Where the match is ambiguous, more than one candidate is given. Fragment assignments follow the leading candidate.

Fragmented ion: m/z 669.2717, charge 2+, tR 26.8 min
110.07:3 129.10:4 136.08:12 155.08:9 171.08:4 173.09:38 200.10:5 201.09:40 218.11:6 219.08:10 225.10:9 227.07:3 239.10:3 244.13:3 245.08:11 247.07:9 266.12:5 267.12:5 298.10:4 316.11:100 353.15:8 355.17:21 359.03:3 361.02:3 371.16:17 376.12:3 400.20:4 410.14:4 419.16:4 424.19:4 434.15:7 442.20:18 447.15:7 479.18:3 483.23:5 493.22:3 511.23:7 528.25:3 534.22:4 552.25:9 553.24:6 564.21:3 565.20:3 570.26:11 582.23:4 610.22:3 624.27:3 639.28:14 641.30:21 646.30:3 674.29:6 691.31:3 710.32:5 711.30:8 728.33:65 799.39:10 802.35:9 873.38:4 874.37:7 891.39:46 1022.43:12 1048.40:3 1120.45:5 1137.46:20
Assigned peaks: y2 218.11, y3 355.17, y4 442.20, y5 570.26, y6 641.30, y7 728.33, y8 891.39, y9 1022.43, y10 1137.46, b2 201.09, b3 316.11, b4 447.15, b5 610.22, y2-H2O 200.10, y4-H2O 424.19, y5-H2O 552.25, y5-NH3 553.24, y6-NH3 624.27, y7-H2O 710.32, y7-NH3 711.30, y8-H2O 873.38, y8-NH3 874.37, b3-H2O 298.10, a2 173.09, a4 419.16, int(DM-CO) 219.08, int(SH) 225.10, int(ED-H2O) 227.07, int(ED) 245.08, int(DM) 247.07, int(HQ) 266.12, int(QSH) 353.15, int(EDM) 376.12, int(DMY) 410.14, immonium H 110.07, immonium Y 136.08
Interpretation: AEDMYSAQSHQA (confident)
Mods: none
Calculated monoisotopic mass: 1336.5354 Da
Precursor mass error: -4.9 ppm
Bonds covered: 9 of 11
Protein match: G-protein coupled receptor family C group 5 member C (GPRC5C, Q9NQ84)
Species: Homo sapiens
Neutral mass: 1336.529 Da
Order not shown by the fragments: A1-E2, Q11-A12

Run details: Sample organism: Homo sapiens. Spectra were acquired by HCD fragmentation.